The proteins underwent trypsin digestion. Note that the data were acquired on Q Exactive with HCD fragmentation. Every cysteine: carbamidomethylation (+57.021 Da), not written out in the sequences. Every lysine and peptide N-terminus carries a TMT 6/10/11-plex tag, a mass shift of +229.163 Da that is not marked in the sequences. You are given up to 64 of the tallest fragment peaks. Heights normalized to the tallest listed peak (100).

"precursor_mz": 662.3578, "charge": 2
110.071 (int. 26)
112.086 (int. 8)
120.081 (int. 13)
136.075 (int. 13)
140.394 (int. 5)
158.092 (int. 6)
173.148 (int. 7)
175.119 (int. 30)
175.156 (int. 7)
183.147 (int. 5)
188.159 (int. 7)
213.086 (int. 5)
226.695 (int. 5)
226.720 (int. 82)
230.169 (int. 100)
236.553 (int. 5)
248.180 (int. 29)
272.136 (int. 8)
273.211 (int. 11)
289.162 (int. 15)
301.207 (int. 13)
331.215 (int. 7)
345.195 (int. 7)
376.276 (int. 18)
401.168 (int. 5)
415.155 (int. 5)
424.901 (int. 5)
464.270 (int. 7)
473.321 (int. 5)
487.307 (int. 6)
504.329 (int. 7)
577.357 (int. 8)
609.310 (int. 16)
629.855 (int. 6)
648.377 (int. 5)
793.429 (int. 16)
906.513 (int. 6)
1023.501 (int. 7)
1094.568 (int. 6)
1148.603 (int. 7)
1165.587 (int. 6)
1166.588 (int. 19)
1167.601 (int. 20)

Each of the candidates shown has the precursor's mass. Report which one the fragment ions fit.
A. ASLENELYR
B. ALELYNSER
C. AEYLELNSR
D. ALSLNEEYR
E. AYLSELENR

Answer: E
The counts of b and y ions that match are 3 for A, 3 for B, 3 for C, 3 for D and 8 for E.

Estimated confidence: 0.99
Ion assignments:
mz,ion
112.086,imm. R-NH3
136.075,imm. Y
158.092,y_1-NH3
175.119,y_1
230.169,tag ion
272.136,y_2-NH3
273.211,a_1
289.162,y_2
301.207,b_1
464.270,b_2
577.357,b_3
793.429,b_5
906.513,b_6
1023.501,y_8